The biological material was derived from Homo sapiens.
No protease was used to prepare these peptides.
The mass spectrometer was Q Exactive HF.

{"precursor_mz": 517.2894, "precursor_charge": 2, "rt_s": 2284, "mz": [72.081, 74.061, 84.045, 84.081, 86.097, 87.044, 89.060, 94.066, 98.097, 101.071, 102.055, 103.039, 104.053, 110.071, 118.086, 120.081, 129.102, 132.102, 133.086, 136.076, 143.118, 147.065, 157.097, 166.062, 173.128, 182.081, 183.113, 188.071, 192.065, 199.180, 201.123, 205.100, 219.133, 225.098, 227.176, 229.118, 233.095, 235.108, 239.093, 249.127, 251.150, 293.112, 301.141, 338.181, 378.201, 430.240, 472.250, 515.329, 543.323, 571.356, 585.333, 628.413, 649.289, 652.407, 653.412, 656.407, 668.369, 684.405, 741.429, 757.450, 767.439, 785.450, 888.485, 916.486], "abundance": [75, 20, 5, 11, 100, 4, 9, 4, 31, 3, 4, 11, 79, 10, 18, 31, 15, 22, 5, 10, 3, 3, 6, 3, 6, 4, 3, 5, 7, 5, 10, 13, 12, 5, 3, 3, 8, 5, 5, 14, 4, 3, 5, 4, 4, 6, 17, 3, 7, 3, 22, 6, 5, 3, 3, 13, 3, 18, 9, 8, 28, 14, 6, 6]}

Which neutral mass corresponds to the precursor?
The value is 1032.564 Da, the product of (m/z − 1.00728) and 2.

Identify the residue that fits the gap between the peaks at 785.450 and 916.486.
For a gap of 131.036, the match is methionine (M), with residue mass 131.040.

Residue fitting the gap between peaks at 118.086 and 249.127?
The distance between the peaks is 131.041, which fits the residue mass of methionine (M), 131.040.

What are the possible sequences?
TRVDLVTMV [firm, 98%]

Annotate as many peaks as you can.
118.086 -> y1; 249.127 -> y2; 472.250 -> b4; 585.333 -> b5; 684.405 -> b6; 785.450 -> b7; 916.486 -> b8; 767.439 -> b7-H2O; 74.061 -> a1; 656.407 -> a6; 757.450 -> a7; 173.128 -> int(VT-CO); 183.113 -> int(VT-H2O); 201.123 -> int(VT); 205.100 -> int(TM-CO); 229.118 -> int(DL); 233.095 -> int(TM); 72.081 -> imm(V); 86.097 -> imm(L/I); 104.053 -> imm(M)

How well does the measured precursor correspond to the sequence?
The error is +0.5 ppm relative to the theoretical m/z of 517.2892.

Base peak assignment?
m/z 86.097 is assigned as imm(L/I), that is, the immonium ion of leucine or isoleucine.

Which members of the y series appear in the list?
y1 and y2.